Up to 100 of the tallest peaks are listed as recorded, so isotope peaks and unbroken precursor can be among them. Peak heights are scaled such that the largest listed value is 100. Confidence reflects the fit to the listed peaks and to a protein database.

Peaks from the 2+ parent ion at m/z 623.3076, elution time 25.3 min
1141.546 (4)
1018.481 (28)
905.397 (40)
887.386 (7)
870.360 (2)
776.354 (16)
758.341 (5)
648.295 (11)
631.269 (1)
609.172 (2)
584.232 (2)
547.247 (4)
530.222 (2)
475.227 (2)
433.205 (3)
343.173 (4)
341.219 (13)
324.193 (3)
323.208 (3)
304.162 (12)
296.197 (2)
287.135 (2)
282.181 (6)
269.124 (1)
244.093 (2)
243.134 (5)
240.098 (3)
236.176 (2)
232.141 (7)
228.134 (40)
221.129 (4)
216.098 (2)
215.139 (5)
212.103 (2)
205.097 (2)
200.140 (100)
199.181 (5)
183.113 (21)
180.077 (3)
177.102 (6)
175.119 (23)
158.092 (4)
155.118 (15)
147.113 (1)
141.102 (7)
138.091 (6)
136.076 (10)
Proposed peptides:
#1 NLIEQTNEER [99%]
Chemical formula: C50H84N16O21; Intensity explained: 74%; Backbone bonds with an ion: 8 of 9; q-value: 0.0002; Protein match: Clusterin (CLU, Q29482); Protein positions: 57-66; Organism: Equus caballus; Precursor neutral mass: 1244.601 Da; Stretches of unproven order: N1-L2
Peaks accounted for:
- 158.09: y1-NH3
- 175.12: y1
- 200.14: a2
- 215.14: int IE-CO
- 216.10: int TN
- 228.13: b2
- 243.13: int IE
- 244.09: int NE
- 287.14: y2-NH3
- 304.16: y2
- 323.21: b3-H2O
- 324.19: b3-NH3
- 341.22: b3
- 433.21: y3
- 530.22: y4-NH3
- 547.25: y4
- 631.27: y5-NH3
- 648.30: y5
- 758.34: y6-H2O
- 776.35: y6
- 887.39: y7-H2O
- 905.40: y7
- 1018.48: y8

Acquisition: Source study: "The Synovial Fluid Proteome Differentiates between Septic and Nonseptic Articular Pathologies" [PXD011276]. The sample was obtained from Equus caballus. Protein digestion was performed with trypsin. The data come from Q Exactive.